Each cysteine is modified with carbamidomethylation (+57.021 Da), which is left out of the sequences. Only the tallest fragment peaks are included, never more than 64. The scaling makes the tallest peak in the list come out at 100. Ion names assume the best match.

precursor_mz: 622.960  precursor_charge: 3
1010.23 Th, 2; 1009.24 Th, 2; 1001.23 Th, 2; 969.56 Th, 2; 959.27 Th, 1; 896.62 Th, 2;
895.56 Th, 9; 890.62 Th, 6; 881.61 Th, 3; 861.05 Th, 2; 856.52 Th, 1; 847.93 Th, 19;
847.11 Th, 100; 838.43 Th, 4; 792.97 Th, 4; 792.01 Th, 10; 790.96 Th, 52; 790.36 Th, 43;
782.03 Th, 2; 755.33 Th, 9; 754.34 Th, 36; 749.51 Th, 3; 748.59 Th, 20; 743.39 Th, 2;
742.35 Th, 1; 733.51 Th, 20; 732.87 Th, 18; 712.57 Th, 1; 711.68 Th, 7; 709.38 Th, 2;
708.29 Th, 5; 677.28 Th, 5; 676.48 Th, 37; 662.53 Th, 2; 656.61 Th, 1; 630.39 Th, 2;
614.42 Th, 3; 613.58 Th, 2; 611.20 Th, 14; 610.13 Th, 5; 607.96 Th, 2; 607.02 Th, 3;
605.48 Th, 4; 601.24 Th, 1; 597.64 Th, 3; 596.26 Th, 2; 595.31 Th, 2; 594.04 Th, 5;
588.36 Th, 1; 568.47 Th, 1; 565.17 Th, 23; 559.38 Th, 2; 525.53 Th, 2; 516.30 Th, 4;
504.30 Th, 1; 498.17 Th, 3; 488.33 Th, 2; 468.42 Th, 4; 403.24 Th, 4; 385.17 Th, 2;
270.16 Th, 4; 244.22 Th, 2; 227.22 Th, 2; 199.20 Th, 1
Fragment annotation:
y6+ 708.29
y8++ 468.42
y11++ 676.48
y12++ 732.87
y13++ 790.36
y14++ 847.11
y14+++ 565.17
y15++ 890.62
b4+ 403.24
b5+ 516.30
b3-H2O+ 270.16
y6+ isotope 709.38
Rank 1: SSLDIDWDNLGFGYHK (near certain)
Mods: none
Monoisotopic mass: 1865.8584 Da
Explained intensity: 46%
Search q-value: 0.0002
Protein: Branched-chain-amino-acid aminotransferase (KP509_24G004000, A0A8T2RS54)
Neutral mass: 1865.858 Da
Order not shown by the fragments: D6-D8, N9-L10, G11-K16

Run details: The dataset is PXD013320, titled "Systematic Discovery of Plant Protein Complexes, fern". Species sampled: Ceratopteris richardii. Sample details: run type: fraction series; material: frond extract; extract: native extract, size exclusion chromatography. Protease used: trypsin. Analysis was carried out on Orbitrap Fusion. Fragments were measured at unit resolution, so match them within 0.5 m/z.